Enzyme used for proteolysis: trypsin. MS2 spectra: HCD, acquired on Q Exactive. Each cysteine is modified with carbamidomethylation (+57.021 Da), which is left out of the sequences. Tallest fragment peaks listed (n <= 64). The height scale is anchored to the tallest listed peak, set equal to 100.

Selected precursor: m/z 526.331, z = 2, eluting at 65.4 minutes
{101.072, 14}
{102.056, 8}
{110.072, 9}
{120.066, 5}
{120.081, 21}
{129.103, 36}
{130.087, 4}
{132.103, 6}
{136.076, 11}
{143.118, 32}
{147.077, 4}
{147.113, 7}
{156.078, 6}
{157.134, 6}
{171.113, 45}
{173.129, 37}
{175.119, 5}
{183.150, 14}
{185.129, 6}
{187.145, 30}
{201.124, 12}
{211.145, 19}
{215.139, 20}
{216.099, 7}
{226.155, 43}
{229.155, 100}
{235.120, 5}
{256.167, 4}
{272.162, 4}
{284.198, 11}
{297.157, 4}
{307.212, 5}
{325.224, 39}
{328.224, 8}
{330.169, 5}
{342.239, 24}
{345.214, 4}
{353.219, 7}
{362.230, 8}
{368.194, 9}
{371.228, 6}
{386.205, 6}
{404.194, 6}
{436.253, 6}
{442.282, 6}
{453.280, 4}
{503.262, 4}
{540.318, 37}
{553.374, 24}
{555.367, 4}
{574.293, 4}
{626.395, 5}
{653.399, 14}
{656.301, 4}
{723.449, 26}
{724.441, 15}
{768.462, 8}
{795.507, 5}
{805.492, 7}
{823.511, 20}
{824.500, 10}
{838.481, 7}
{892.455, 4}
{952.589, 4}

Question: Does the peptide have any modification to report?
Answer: No.

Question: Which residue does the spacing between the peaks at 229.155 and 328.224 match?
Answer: The residue matching the gap of 99.069 is valine (V), residue mass 99.068.

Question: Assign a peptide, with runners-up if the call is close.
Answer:
- VAISQPKVPL (99%)

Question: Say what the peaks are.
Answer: imm Q 101.072, y1 132.103, a2 143.118, b2 171.113, y2-H2O 211.145, y2 229.155, int AIS 272.162, b3 284.198, int PKV 325.224, y3 328.224, b4-H2O 353.219, b4 371.228, int QPKV 453.280, y5 553.374, b7 724.441, y7 768.462, a8 795.507, b8-H2O 805.492, b8 823.511, y9 952.589

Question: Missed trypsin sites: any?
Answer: 1 missed, following K7.

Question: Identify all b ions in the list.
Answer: b2, b3, b4, b7 and b8.

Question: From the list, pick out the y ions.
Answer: y1, y2, y3, y5, y7 and y9.